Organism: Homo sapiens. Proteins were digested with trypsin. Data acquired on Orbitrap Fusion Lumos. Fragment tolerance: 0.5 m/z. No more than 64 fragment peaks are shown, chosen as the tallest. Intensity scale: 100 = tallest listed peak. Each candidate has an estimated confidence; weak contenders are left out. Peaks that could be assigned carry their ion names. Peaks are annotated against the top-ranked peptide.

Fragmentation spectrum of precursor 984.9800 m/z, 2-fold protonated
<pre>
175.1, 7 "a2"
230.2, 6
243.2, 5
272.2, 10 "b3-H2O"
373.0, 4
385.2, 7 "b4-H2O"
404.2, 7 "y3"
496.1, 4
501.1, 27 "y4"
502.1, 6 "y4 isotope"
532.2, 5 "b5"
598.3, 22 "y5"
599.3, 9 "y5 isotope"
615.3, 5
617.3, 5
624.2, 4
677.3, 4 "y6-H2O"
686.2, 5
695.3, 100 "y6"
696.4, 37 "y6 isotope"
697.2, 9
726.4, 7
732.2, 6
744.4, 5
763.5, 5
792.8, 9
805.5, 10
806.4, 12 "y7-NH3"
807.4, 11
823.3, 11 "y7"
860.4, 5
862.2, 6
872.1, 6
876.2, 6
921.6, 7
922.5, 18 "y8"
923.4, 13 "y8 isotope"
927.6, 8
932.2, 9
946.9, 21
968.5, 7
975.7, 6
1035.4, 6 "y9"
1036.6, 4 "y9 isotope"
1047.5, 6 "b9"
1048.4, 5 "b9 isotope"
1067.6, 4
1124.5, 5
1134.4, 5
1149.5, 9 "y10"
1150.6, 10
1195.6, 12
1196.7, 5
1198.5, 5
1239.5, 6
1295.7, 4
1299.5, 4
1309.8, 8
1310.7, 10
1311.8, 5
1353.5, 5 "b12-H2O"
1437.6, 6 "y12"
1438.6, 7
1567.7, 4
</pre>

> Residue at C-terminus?
Lysine (K).

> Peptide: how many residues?
It contains 17 residues.

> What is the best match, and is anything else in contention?
TTSLEQC(cam)NIVQPPPPC(cam)K (0.99)

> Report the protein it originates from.
Zinc finger protein Rlf (RLF, Q13129), residues 1680 to 1696.